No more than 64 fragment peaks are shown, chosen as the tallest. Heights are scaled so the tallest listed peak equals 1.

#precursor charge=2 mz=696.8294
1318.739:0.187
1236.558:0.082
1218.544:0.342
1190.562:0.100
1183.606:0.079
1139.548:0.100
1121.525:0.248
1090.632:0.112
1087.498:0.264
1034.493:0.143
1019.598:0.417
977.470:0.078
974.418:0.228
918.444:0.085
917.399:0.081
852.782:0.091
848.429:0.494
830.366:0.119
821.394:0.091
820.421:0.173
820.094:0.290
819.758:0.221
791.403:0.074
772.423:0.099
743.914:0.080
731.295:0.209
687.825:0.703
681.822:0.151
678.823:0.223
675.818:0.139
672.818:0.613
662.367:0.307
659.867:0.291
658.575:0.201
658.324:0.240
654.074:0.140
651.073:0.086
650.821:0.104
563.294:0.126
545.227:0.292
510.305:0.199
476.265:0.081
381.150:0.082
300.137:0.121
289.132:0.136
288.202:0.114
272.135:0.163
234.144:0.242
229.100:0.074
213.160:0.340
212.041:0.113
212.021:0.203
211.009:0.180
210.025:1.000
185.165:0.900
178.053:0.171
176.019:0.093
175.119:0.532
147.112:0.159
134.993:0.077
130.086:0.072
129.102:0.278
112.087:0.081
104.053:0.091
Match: S(+27.99)RSGEGEVSGLMR 70%; (+27.99)-SRSGEGEVSGLMR 20%
The site of the modification is ambiguous.
Protein: Transcription intermediary factor 1-beta (TRIM28, Q13263)
Explained peaks for the leading candidate: 175.119 = y1 | 476.265 = y4 | 563.294 = y5 | 662.367 = y6 | 791.403 = y7 | 848.429 = y8 | 977.470 = y9 | 1034.493 = y10 | 1121.525 = y11 | 272.135 = b2 | 545.227 = b5 | 731.295 = b7 | 830.366 = b8 | 917.399 = b9 | 974.418 = b10 | 1087.498 = b11 | 1218.544 = b12 | 289.132 = y2-17 | 687.825 = prec-18(2+) | 104.053 = imm(M) | 112.087 = imm(R-17)

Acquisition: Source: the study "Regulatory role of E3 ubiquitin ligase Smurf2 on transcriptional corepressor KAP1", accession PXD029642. Taxonomy: Homo sapiens. Protease for the digest: trypsin. These are HCD spectra acquired on Q Exactive.